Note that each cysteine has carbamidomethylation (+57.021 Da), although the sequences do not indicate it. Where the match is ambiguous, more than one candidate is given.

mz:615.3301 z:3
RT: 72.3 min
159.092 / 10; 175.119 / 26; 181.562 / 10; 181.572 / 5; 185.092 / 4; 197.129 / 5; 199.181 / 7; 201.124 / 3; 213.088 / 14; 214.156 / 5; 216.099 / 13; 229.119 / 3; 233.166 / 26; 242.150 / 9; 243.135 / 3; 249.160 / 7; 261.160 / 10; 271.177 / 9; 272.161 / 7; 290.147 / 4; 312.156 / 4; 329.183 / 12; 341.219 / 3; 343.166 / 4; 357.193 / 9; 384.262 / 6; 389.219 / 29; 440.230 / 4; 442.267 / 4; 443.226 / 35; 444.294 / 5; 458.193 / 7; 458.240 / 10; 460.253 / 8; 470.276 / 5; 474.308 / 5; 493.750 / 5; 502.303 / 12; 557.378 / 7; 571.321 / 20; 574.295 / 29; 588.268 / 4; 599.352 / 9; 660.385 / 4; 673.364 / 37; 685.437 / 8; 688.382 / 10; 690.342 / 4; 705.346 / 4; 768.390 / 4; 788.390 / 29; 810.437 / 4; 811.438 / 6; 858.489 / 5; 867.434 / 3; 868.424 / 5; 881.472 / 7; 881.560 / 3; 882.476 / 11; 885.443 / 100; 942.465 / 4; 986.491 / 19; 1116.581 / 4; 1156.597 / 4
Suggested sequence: FLQIWK[Acetyl]TPDVNK[Acetyl]DR
Chance of being right: 90%
Elemental formula: C85H130N22O24; Theoretical neutral mass: 1842.9628 Da; Precursor error: +3.1 ppm; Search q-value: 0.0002; Protein's organism: Saccharomyces cerevisiae; Observed mass: 1842.968 Da
Fragment matches: y7 (885.443), y5 (673.364), y7 2+ (443.226), b3 (389.219), y4 (574.295), y6 (788.390), y1 (175.119), a2 (233.166), internal-IWK[Acetyl]T (571.321), y8 (986.491), internal-PD (213.088), b4 (502.303), internal-WK[Acetyl]T (458.240), b5 (688.382), b2 (261.160), Imm-W (159.092), internal-LQ (242.150), internal-WK[Acetyl] (357.193), y3 (460.253), internal-K[Acetyl]T (272.161), b6 (858.489), y7-NH3 (868.424), y8 2+ (493.750), internal-LQ-CO (214.156), a4 (474.308), internal-IWK[Acetyl] (470.276), y9 (1156.597), y2 (290.147), internal-PDV (312.156), internal-PD-CO (185.092), a5 (660.385), internal-WK[Acetyl]T-H2O (440.230), y7-H2O (867.434)

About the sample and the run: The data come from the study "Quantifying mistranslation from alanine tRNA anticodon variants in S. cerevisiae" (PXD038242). Taxon: Saccharomyces cerevisiae. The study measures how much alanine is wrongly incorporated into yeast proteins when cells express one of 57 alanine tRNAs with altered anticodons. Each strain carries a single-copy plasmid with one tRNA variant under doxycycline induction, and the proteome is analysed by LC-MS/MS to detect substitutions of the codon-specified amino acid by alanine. Recorded for this sample: material: cells; medium: medium lacking leucine and uracil. Protease for the digest: trypsin. The fragmentation method was HCD, and the measurements were made on Orbitrap Eclipse.